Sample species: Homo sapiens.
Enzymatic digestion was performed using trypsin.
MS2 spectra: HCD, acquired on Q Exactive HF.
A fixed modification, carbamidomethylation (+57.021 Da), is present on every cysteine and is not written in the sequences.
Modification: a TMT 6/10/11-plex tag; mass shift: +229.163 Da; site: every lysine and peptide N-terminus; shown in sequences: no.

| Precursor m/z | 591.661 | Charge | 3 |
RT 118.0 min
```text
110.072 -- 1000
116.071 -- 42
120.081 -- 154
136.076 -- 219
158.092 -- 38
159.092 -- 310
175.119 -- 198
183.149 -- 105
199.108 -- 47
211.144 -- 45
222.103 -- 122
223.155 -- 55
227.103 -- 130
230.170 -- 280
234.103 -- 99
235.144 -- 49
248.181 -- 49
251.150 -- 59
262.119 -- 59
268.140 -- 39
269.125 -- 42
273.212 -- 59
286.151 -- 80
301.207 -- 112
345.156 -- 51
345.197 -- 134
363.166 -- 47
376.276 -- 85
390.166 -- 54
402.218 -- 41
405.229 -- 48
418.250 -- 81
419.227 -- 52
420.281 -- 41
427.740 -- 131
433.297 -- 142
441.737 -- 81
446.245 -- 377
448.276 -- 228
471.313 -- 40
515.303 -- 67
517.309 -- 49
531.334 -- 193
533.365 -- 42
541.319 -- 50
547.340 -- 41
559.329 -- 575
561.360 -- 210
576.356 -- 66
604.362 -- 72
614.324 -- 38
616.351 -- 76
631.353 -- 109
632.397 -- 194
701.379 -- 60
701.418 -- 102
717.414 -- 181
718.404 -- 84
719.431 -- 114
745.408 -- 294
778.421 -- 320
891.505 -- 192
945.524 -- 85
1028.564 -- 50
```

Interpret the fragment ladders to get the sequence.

The precursor's neutral mass is 1771.961 Da, given m/z 591.661 and charge 3+.

y series, reading in from the C-terminus, initial value water plus a proton (19.018):
y1 175.119: +156.101 = R
y ion 517.309: +342.190 = a gap that could be R + W
y ion 631.353: +114.044 = N
y ion 778.421: +147.068 = F
y ion 891.505: +113.084 = L/I
y ion 1028.564: +137.059 = H
Going from the last y ion to the whole peptide (MH+): 744.40 = a gap, not read here

We read the b series from the N-terminus, starting from a proton (1.007):
b1 345.197: +344.190 = D with the terminal +229.16
b2 446.245: +101.048 = T
b3 559.329: +113.084 = L/I
b4 745.408: +186.079 = W

So far the sequence reads DTLWHLFN[342.190 Da]R, with masses in place of the unread parts. Leu and Ile weigh the same, so both are written L.

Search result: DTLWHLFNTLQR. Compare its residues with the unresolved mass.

The gap of 342.190 is TLQ, calculated 342.190.
The whole peptide comes to 1771.957 Da, against 1771.961 measured.

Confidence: 0.99
Peak labels: immonium H = 110.07, immonium F = 120.08, y(1)-17 = 158.09, immonium W = 159.09, y(1) = 175.12, int HL-28 = 223.16, intact tag = 230.17, int HL = 251.15, int FN = 262.12, y(2)-17 = 286.15, int FNT-18 = 345.16, b(1) = 345.20, int FNT = 363.17, a(2) = 418.25, b(5)^2 = 441.74, b(2) = 446.25, y(4) = 517.31, a(3) = 531.33, b(3)-18 = 541.32, b(3) = 559.33, y(5)-17 = 614.32, y(5) = 631.35, a(4) = 717.41, b(4) = 745.41, y(6) = 778.42, y(7) = 891.51, y(8) = 1028.56